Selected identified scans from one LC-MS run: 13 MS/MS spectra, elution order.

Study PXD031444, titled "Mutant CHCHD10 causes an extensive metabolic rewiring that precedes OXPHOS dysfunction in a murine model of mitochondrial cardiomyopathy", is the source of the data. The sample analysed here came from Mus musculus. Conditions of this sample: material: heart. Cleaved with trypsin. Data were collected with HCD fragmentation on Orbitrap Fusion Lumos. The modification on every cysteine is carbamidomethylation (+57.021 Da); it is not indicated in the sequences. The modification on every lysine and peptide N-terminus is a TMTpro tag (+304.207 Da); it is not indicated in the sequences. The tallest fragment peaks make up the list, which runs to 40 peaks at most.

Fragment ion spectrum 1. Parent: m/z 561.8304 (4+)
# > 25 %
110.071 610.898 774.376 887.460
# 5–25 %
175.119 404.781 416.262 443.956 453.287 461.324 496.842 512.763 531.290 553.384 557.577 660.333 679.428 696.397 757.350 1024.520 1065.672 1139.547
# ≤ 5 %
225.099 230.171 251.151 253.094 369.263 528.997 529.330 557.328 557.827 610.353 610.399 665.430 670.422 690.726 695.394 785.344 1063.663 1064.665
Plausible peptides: {"KALAIDHLNEDQLR": "almost certain"}
Mass error: +1.9 ppm
Matched intensity: 90%
Peak annotations: 175.12 is y1; 416.26 is y3; 531.29 is y4; 660.33 is y5; 774.38 is y6; 887.46 is y7; 1024.52 is y8; 512.76 is y8(2+); 1139.55 is y9; 369.26 is b1(2+); 404.78 is b2(2+); 461.32 is b3(2+); 496.84 is b4(2+); 553.38 is b5(2+); 610.90 is b6(2+); 679.43 is b7(2+); 453.29 is b7(3+); 529.00 is b9(3+); 610.35 is b11(3+); 757.35 is y6-17; 670.42 is b7-18(2+); 557.33 is parent-18(4+); 557.58 is parent-17(4+); 225.10 is DH-28 internal; 251.15 is HL internal; 253.09 is DH internal; 110.07 is H immonium; 529.33 is b9(3+) iso1; 557.83 is parent-17(4+) iso1

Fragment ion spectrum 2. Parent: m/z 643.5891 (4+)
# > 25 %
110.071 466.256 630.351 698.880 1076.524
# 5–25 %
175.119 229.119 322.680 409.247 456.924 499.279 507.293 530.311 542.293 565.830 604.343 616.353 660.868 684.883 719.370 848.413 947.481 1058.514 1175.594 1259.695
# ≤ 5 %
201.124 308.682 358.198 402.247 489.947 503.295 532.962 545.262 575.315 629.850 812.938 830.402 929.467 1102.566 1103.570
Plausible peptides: {"LRQDLEAEHVEVEDTTLNR": "almost certain"}
Mass error: +0.5 ppm
Matched intensity: 84%
Peak annotations: 175.12 is y1; 402.25 is y3; 503.30 is y4; 604.34 is y5; 719.37 is y6; 848.41 is y7; 947.48 is y8; 1076.52 is y9; 1175.59 is y10; 409.25 is b4(2+); 530.31 is b6(2+); 565.83 is b7(2+); 1259.70 is b8; 630.35 is b8(2+); 698.88 is b9(2+); 466.26 is b9(3+); 499.28 is b10(3+); 812.94 is b11(2+); 542.29 is b11(3+); 575.32 is b12(3+); 830.40 is y7-18; 929.47 is y8-18; 1058.51 is y9-18; 201.12 is DL-28 internal; 229.12 is DL internal; 110.07 is H immonium

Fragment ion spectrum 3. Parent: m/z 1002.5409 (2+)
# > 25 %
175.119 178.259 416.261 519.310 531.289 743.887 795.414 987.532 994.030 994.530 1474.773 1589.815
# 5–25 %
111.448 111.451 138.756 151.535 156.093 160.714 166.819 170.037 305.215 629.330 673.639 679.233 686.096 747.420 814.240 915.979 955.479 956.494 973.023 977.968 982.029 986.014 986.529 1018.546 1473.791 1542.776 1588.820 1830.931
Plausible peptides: {"VDVERDNLIDDLQR": "highly likely"}
Mass error: +3.2 ppm
Matched intensity: 47%
Peak annotations: 175.12 is y1; 416.26 is y3; 531.29 is y4; 986.53 is y8; 629.33 is y10(2+); 519.31 is b2; 747.42 is b4; 1018.55 is b6; 1473.79 is b10; 1588.82 is b11; 994.03 is parent-17(2+); 305.22 is cleaved tag; 994.53 is parent-17(2+) iso1

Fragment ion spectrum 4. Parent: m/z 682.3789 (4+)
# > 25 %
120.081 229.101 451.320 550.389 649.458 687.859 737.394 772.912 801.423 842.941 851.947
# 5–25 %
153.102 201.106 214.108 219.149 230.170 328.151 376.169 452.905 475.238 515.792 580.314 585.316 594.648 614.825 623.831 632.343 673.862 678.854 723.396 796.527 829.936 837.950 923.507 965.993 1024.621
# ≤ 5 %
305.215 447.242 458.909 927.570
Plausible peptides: {"RGHVFEESQVAGTPMFVVK": "almost certain"}
Mass error: -0.2 ppm
Matched intensity: 82%
Peak annotations: 451.32 is y1; 550.39 is y2; 649.46 is y3; 796.53 is y4; 927.57 is y5; 1024.62 is y6; 515.79 is b6(2+); 580.31 is b7(2+); 623.83 is b8(2+); 687.86 is b9(2+); 458.91 is b9(3+); 737.39 is b10(2+); 772.91 is b11(2+); 801.42 is b12(2+); 851.95 is b13(2+); 965.99 is b15(2+); 614.83 is b8-18(2+); 678.85 is b9-18(2+); 842.94 is b13-18(2+); 201.11 is PM-28 internal; 229.10 is PM internal; 376.17 is PMF internal; 475.24 is PMFV internal; 120.08 is F immonium; 305.22 is cleaved tag

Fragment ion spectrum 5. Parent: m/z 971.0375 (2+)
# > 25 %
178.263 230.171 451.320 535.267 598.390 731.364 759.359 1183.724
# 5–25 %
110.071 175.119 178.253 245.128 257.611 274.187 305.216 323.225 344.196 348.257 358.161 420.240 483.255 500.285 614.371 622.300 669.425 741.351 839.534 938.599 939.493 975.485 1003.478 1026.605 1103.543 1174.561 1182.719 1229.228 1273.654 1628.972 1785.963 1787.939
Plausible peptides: {"DDSHPFVGLAFK": "almost certain"}
Mass error: -2.5 ppm
Matched intensity: 50%
Peak annotations: 451.32 is y1; 598.39 is y2; 669.43 is y3; 839.53 is y5; 938.60 is y6; 1182.72 is y8; 420.24 is b1; 535.27 is b2; 622.30 is b3; 759.36 is b4; 1003.48 is b6; 741.35 is b4-18; 731.36 is a4; 975.49 is a6; 245.13 is PF internal; 344.20 is PFV internal; 110.07 is H immonium; 305.22 is cleaved tag

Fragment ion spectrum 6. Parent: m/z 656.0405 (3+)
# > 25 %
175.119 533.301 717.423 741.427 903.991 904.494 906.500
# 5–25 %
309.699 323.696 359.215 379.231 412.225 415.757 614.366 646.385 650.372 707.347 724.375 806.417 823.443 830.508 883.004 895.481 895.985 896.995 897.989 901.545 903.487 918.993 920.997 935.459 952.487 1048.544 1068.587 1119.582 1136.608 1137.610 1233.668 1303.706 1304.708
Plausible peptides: {"NNIALALEVTYRER": "almost certain"}
Mass error: +1.5 ppm
Matched intensity: 39%
Peak annotations: 175.12 is y1; 724.38 is y5; 823.44 is y6; 412.23 is y6(2+); 952.49 is y7; 1136.61 is y9; 533.30 is b2; 646.39 is b3; 717.42 is b4; 830.51 is b5; 901.55 is b6; 707.35 is y5-17; 806.42 is y6-17; 935.46 is y7-17; 1048.54 is y8-17; 1119.58 is y9-17; 1303.71 is y11-17; 1137.61 is y9 iso1; 1304.71 is y11-17 iso1

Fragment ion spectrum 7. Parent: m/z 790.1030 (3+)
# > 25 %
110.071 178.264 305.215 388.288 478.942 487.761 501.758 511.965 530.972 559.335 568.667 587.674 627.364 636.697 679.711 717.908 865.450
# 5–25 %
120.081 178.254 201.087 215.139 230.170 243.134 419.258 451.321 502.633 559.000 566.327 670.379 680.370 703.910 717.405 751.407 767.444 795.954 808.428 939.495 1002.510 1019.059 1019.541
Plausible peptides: {"NFNAGGHKVGLGFELEA": "almost certain"}
Mass error: +1.7 ppm
Matched intensity: 33%
Peak annotations: 419.26 is b1; 566.33 is b2; 680.37 is b3; 751.41 is b4; 808.43 is b5; 865.45 is b6; 1002.51 is b7; 501.76 is b7(2+); 717.91 is b8(2+); 767.44 is b9(2+); 795.95 is b10(2+); 1019.06 is b14(2+); 201.09 is y2-18; 110.07 is H immonium; 120.08 is F immonium; 305.22 is cleaved tag

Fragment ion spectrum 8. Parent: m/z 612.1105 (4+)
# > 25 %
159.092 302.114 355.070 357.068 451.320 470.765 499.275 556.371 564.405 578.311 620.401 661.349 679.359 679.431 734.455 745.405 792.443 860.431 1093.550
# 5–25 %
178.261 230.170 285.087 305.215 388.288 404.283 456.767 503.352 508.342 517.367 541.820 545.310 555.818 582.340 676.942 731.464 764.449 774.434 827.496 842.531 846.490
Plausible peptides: {"SADTLWDIQKDLK": "almost certain"}
Mass error: +1.3 ppm
Matched intensity: 60%
Peak annotations: 451.32 is y1; 564.41 is y2; 679.43 is y3; 556.37 is y4(2+); 620.40 is y5(2+); 676.94 is y6(2+); 734.46 is y7(2+); 827.50 is y8(2+); 578.31 is b3; 679.36 is b4; 792.44 is b5; 1093.55 is b7; 661.35 is b4-18; 774.43 is b5-18; 764.45 is a5; 302.11 is WD internal; 159.09 is W immonium; 305.22 is cleaved tag

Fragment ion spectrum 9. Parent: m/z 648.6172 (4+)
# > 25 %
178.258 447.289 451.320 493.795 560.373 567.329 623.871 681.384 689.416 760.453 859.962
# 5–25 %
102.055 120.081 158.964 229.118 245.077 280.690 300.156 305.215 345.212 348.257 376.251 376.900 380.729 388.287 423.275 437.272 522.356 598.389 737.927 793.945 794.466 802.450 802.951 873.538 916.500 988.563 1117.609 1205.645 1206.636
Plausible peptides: {"AALEAIDELDLFGAHGGRK": "almost certain"}
Mass error: +1.3 ppm
Matched intensity: 76%
Peak annotations: 451.32 is y1; 493.80 is y7(2+); 567.33 is y8(2+); 623.87 is y9(2+); 681.38 is y10(2+); 737.93 is y11(2+); 802.45 is y12(2+); 859.96 is y13(2+); 916.50 is y14(2+); 376.25 is b1; 447.29 is b2; 560.37 is b3; 689.42 is b4; 760.45 is b5; 873.54 is b6; 988.56 is b7; 1117.61 is b8; 348.26 is a1; 229.12 is ID internal; 245.08 is DE internal; 300.16 is AID internal; 102.06 is E immonium; 120.08 is F immonium; 305.22 is cleaved tag; 802.95 is y12(2+) iso1

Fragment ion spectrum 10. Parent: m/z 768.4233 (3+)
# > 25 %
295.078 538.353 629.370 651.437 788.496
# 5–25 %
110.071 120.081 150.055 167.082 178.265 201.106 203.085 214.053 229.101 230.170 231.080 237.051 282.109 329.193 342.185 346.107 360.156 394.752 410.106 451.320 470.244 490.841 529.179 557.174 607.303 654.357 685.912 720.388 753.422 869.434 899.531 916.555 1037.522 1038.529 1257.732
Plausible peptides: {"FDTGSGPAVLTSLVPVEPGR": "highly likely"}
Mass error: -0.6 ppm
Matched intensity: 12%
Peak annotations: 329.19 is y3; 654.36 is y6; 753.42 is y7; 869.43 is b6; 1037.52 is b8; 120.08 is F immonium; 1038.53 is b8 iso1

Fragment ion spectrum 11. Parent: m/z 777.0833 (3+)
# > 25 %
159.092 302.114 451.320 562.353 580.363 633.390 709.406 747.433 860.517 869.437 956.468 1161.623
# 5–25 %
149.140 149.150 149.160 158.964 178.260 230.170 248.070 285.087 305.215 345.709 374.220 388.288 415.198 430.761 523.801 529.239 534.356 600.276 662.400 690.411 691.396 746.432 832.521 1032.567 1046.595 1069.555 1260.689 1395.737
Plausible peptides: {"TGVAGGLWDVLSCEEK": "almost certain"}
Mass error: -0.0 ppm
Matched intensity: 78%
Peak annotations: 451.32 is y1; 580.36 is y2; 709.41 is y3; 869.44 is y4; 956.47 is y5; 1069.56 is y6; 562.35 is b3; 633.39 is b4; 690.41 is b5; 747.43 is b6; 860.52 is b7; 1046.60 is b8; 1161.62 is b9; 1260.69 is b10; 691.40 is y3-18; 534.36 is a3; 832.52 is a7; 248.07 is SC internal; 302.11 is WD internal; 415.20 is LWD internal; 159.09 is W immonium; 305.22 is cleaved tag

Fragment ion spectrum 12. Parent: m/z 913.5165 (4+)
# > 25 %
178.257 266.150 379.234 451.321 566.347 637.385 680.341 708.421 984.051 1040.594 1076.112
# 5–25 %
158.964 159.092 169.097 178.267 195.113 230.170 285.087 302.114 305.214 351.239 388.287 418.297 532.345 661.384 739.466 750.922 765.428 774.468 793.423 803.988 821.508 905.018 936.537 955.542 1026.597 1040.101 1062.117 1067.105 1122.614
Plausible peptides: {"INELTGIKESDTGLAPPALWDLAADK": "almost certain"}
Mass error: -0.5 ppm
Matched intensity: 81%
Peak annotations: 451.32 is y1; 566.35 is y2; 637.39 is y3; 708.42 is y4; 821.51 is y5; 936.54 is y6; 1122.61 is y7; 750.92 is y11(2+); 418.30 is b1; 532.35 is b2; 661.38 is b3; 774.47 is b4; 739.47 is b8(2+); 803.99 is b9(2+); 905.02 is b11(2+); 955.54 is b12(2+); 984.05 is b13(2+); 1040.59 is b14(2+); 1076.11 is b15(2+); 1067.11 is b15-18(2+); 169.10 is AP internal; 195.11 is PP internal; 266.15 is APP internal; 302.11 is WD internal; 379.23 is LAPP internal; 680.34 is PPALWD internal; 159.09 is W immonium; 305.21 is cleaved tag

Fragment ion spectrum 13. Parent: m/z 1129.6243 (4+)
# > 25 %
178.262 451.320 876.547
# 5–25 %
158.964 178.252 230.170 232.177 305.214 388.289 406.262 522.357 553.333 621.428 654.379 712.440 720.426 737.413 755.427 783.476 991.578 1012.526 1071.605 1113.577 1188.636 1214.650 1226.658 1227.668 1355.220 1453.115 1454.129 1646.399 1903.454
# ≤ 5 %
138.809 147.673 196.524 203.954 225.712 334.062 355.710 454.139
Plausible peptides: {"TFTTQETITNAETAKEWFLEAAKDPSAVAK": "highly likely"}
Mass error: -0.2 ppm
Matched intensity: 48%
Peak annotations: 451.32 is y1; 522.36 is y2; 621.43 is y3; 876.55 is y6; 991.58 is y7; 712.44 is y8(2+); 783.48 is y10(2+); 406.26 is b1; 553.33 is b2; 654.38 is b3; 755.43 is b4; 1012.53 is b6; 1113.58 is b7; 1226.66 is b8; 737.41 is b4-18; 305.21 is cleaved tag; 1227.67 is b8 iso1